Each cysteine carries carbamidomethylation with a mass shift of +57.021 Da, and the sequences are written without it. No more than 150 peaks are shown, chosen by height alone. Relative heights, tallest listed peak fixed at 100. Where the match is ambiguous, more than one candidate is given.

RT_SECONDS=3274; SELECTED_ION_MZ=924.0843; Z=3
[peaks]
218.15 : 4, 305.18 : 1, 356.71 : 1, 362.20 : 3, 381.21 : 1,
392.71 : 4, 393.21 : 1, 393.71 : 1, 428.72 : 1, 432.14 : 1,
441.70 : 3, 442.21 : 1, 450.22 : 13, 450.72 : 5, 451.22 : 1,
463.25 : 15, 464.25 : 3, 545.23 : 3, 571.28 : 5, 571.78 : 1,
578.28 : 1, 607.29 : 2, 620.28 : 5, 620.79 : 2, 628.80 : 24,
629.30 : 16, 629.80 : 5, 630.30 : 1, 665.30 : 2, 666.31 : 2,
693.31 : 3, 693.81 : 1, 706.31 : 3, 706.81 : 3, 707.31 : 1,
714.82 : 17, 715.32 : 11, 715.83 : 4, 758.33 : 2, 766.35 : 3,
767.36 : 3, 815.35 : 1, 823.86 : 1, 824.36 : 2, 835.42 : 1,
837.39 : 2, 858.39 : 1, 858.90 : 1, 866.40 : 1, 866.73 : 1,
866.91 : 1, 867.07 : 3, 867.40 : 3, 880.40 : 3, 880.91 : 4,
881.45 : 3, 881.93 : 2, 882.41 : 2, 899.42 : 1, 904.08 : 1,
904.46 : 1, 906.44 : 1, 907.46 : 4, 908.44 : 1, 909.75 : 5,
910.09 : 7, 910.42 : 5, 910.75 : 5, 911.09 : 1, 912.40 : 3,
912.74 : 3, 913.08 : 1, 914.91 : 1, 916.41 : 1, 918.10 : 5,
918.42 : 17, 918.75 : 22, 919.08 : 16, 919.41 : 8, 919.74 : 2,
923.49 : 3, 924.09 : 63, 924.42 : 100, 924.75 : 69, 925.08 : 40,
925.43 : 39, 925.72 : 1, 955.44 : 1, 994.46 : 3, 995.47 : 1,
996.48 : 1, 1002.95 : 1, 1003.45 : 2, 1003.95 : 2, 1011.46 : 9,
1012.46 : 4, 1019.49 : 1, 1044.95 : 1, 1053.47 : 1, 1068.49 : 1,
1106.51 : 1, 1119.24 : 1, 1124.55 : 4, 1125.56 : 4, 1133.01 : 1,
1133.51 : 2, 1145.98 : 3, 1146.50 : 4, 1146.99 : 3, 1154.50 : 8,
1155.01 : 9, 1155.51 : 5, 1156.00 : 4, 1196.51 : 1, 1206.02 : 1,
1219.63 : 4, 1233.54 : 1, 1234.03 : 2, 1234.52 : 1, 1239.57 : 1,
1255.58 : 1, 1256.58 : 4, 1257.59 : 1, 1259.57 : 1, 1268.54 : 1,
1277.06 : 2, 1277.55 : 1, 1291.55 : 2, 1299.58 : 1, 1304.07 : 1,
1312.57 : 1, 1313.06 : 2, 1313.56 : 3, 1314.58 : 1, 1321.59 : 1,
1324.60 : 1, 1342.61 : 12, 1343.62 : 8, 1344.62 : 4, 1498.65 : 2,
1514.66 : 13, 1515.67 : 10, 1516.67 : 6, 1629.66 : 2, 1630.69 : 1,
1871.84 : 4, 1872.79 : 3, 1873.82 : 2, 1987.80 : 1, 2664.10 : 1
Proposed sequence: [Carbamyl]-ELARRDDIEDGDSMISSATSDTGSAK (secure)
PTMs: carbamylation on the N-terminus
Monoisotopic mass: 2769.2359 Da
Error: -1.7 ppm
Intensity explained: 78%
Species: Homo sapiens
Measured neutral mass: 2769.231 Da
Order taken from the database: L2-D6, I8-E9, G11-D12
Assignments:
  218.15 y2 +AK
  305.18 y3 +S
  362.20 y4 +G
  463.25 y5 +T
  578.28 y6 +D
  665.30 y7 +S
  766.35 y8 +T
  837.39 y9 +A
  1011.46 y11 +SS
  1124.55 y12 +I
  1255.58 y13 +M
  1342.61 y14 +S
  1514.66 y16 +GD
  815.35 y17^2+ +D
  1871.84 y19 +IE
  1299.58 y25^2+
  392.71 b6^2+
  899.42 b7 +D
  450.22 b7^2+
  571.28 b9^2+ +IE
  1256.58 b10 +D
  628.80 b10^2+
  714.82 b12^2+ +GD
  758.33 b13^2+ +S
  823.86 b14^2+ +M
  880.40 b15^2+ +I
  1002.95 b18^2+ +SSA
  1053.47 b19^2+ +T
  1154.50 b21^2+ +SD
  1233.54 b23^2+ +TG
  1277.06 b24^2+ +S
  1312.57 b25^2+ +A
  1324.60 y14-H2O
  882.41 b7-NH3
  441.70 b7-NH3^2+
  1239.57 b10-NH3
  620.28 b10-NH3^2+
  706.31 b12-NH3^2+
  1498.65 b13-NH3
  1629.66 b14-NH3
  914.91 b16-H2O^2+
  1044.95 b19-NH3^2+
  1145.98 b21-NH3^2+
  1196.51 b22-NH3^2+
  1268.54 b24-NH3^2+
  1304.07 b25-NH3^2+
  918.42 precursor-NH3^3+
  924.09 precursor^3+
  393.21 b6^2+ isotope
  393.71 b6^2+ 2nd isotope
  442.21 b7-NH3^2+ isotope
  450.72 b7^2+ isotope
  451.22 b7^2+ 2nd isotope
  464.25 y5 isotope
  571.78 b9^2+ isotope
  620.79 b10-NH3^2+ isotope
  629.30 b10^2+ isotope
  629.80 b10^2+ 2nd isotope
  706.81 b12-NH3^2+ isotope
  707.31 b12-NH3^2+ 2nd isotope
  715.32 b12^2+ isotope
  715.83 b12^2+ 2nd isotope
  767.36 y8 isotope
  824.36 b14^2+ isotope
  918.75 precursor-NH3^3+ isotope
  919.08 precursor-NH3^3+ 2nd isotope
  919.41 precursor-NH3^3+ 3rd isotope
  924.42 precursor^3+ isotope
  924.75 precursor^3+ 2nd isotope
  925.08 precursor^3+ 3rd isotope
  1003.45 b18^2+ isotope
  1003.95 b18^2+ 2nd isotope
  1012.46 y11 isotope
  1155.01 b21^2+ isotope
  1155.51 b21^2+ 2nd isotope
  1277.55 b24^2+ isotope
  1343.62 y14 isotope
  1344.62 y14 2nd isotope
  1515.67 y16 isotope
  1516.67 y16 2nd isotope

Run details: The sample comes from Homo sapiens. Sample details: strain: U2OS; treatment: untreated; time: 0 h; extract: His10-SUMO-2 conjugate purification (denaturing). Proteolysis was carried out with trypsin. The peptide ions were fragmented by HCD.